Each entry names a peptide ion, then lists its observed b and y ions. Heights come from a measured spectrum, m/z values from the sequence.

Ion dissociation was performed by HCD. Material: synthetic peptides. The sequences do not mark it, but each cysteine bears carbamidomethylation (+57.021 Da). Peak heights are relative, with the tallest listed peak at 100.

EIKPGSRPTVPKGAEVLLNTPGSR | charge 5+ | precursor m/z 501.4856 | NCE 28
416.225=100 y4
208.616=38 y4^2
587.340=23 b17^3
319.172=19 y3
549.646=14 b16^3
517.273=9 y5
631.316=9 y6
625.035=8 b18^3
533.306=6 b10^2
663.049=5 b19^3
516.623=4 b15^3
259.140=4 y5^2
175.119=3 y1
880.507=3 b17^2
262.151=3 y2
645.880=2 b12^2
525.303=2 b5
243.134=2 b2
774.431=2 b15^2
823.965=2 b16^2
744.400=1 y7
581.833=1 b11^2
709.909=1 b14^2
371.229=1 b3
316.162=1 y6^2
937.049=1 b18^2
483.772=1 b9^2
679.380=1 y20^3
473.609=1 b14^3
1065.605=1 b10
384.722=1 b7^2
430.922=1 b12^3

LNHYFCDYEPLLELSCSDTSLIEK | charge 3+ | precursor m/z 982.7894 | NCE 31
1242.488=100 b9
1139.525=64 y10
892.462=55 y8
1052.493=44 y9
670.274=38 b10^2
389.239=35 y3
675.325=29 b5
276.155=28 y2
1113.446=27 b8
147.113=26 y1
365.193=26 b3
1452.625=26 b11
950.383=26 b7
1252.609=25 y11
1381.651=23 y12
690.403=20 y6
726.816=20 b11^2
1694.752=18 b13
621.748=17 b9^2
528.257=17 b4
228.134=16 b2

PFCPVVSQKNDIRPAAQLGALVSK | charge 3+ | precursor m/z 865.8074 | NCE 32
405.159=100 b3
245.128=63 b2
1054.625=51 y11
234.145=35 y2
574.356=33 y6
700.349=28 b6
147.113=23 y1
601.280=20 b5
333.213=18 y3
886.536=18 y9
687.440=18 y7
1272.604=16 b11
446.297=15 y4
815.499=14 y8
636.806=12 b11^2
693.348=11 b12^2
527.816=10 y11^2
787.381=7 b7
1385.688=7 b12
517.334=5 y5

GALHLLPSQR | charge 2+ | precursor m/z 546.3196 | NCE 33
713.430=100 y6
600.346=80 y5
487.262=72 y4
425.748=50 y7^2
379.209=33 b4
850.489=30 y7
492.293=29 b5
175.119=18 y1
605.377=15 b6
482.290=7 y8^2
242.150=3 b3
963.573=3 y8
390.210=3 y3
129.066=2 b2

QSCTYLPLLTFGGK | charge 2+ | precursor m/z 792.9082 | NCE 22
832.493=100 y8
945.577=38 y9
1108.640=17 y10
753.324=12 b6
509.272=11 y5
1209.688=10 y11
216.098=7 b2
1369.718=7 y12
640.240=6 b5
685.363=6 y12^2
408.224=6 y4
477.176=5 b4
376.129=5 b3
622.356=4 y6
261.156=4 y3
728.879=2 y13^2
1076.544=2 b9
735.440=1 y7
1456.750=1 y13
1177.592=1 b10
963.460=1 b8
204.134=1 y2
147.113=1 y1
416.750=1 y8^2
1438.703=1 b13

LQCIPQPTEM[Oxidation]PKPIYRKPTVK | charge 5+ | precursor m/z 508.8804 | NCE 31
601.006=100 y15^3
402.181=47 b3
515.265=43 b4
242.150=21 b2
663.916=15 y11^2
147.113=12 y1
551.343=12 y9^2
568.655=9 y14^3
852.479=8 y14^2
612.317=7 b5
1101.678=7 y9
737.434=6 y12^2
801.955=6 y13^2
901.006=4 y15^2
246.181=3 y2
491.959=2 y12^3
643.692=2 y16^3
444.282=2 y4
534.973=1 y13^3

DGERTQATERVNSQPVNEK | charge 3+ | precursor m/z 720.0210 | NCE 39
786.872=100 b14^2
147.113=56 y1
722.842=39 b13^2
390.198=36 y3
276.155=31 y2
884.932=25 b16^2
586.320=25 y5
679.326=21 b12^2
835.398=16 b15^2
758.343=15 b7
941.954=14 b17^2
572.771=13 b10^2
458.199=11 b4
622.305=11 b11^2
687.306=9 b6
988.433=9 b9
993.504=8 y17^2
1006.475=7 b18^2
700.860=6 y12^2
859.390=6 b8
173.056=5 b2
302.098=5 b3
430.199=4 b8^2
559.247=3 b5
801.410=3 y7
344.156=2 b6^2
379.675=2 b7^2

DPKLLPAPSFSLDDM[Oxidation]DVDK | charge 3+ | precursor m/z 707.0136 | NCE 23
853.324=100 y7
692.800=89 y12^2
735.440=88 b7
1053.440=57 y9
567.350=51 b5
966.408=44 y8
577.316=32 b11^2
919.525=23 b9
262.140=22 y2
738.297=21 y6
600.758=20 y10^2
776.845=18 y14^2
929.451=17 b17^2
527.224=16 y9^2
633.858=13 b12^2
483.708=13 y8^2
460.266=13 b9^2
1200.509=13 y10
1287.541=12 y11
416.750=11 b8^2
1066.593=9 b10
533.800=9 b10^2
332.705=8 b6^2
1153.625=7 b11
454.266=7 b4
147.113=7 y1
691.372=7 b13^2
623.271=6 y5
476.235=5 y4
341.182=3 b3
368.224=3 b7^2
361.208=2 y3
822.403=2 b15^2
1384.594=2 y12
1002.503=2 y18^2

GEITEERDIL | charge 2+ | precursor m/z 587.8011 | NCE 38
875.447=100 y7
645.357=37 y5
774.399=37 y6
187.071=35 b2
930.416=30 b8
988.531=24 y8
132.102=12 y1
516.314=11 y4
300.155=5 b3
559.290=3 y9^2
1043.500=2 b9
245.186=2 y2
815.389=2 b7

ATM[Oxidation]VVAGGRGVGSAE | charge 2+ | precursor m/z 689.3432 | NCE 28
860.422=100 y10
789.385=61 y9
959.490=55 y11
419.196=49 b4
320.127=43 b3
518.264=23 b5
1058.559=22 y12
1015.535=11 b11
732.363=11 y8
589.301=10 b6
219.098=10 y2
363.151=8 y4
603.301=8 y13^2
148.060=6 y1
859.445=4 b9
580.298=3 b13^2
306.130=3 y3
1159.589=3 b13
1072.557=3 b12
173.092=3 b2
675.342=2 y7
653.825=2 y14^2
1205.594=2 y13
646.323=2 b7
916.467=2 b10
462.219=1 y5
529.783=1 y12^2
615.817=1 b14^2
508.271=1 b11^2
458.737=1 b10^2
1230.626=1 b14
536.782=1 b12^2
480.249=1 y11^2
703.344=1 b8
430.715=1 y10^2

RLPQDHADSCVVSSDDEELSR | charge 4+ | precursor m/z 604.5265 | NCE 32
590.762=100 b10^2
1037.438=66 y9
640.296=58 b11^2
748.347=30 y6
510.746=29 b9^2
950.406=27 y8
863.374=25 y7
504.278=21 y4
467.230=21 b8^2
633.320=21 y5
375.235=15 y3
262.151=14 y2
689.830=13 b12^2
175.119=9 y1
1136.507=8 y10
489.233=7 b13^3
374.198=7 b6^2
409.717=6 b7^2
747.390=4 b6
610.331=4 b5
933.454=4 b8
270.192=4 b2
818.427=3 b7
495.304=1 b4
891.889=1 b16^2

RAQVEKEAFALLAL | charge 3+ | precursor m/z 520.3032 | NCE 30
622.343=100 b11^2
132.102=67 y1
565.801=54 b10^2
203.139=53 y2
584.315=26 b5
678.885=21 b12^2
455.272=20 b4
841.453=12 b7
456.749=11 b8^2
712.410=10 b6
912.490=10 b8
356.204=9 b3
530.283=9 b9^2
714.404=5 b13^2
421.230=4 b7^2
316.223=3 y3
666.382=2 y12^2
228.146=2 b2
488.297=2 y9^2
1059.558=1 b9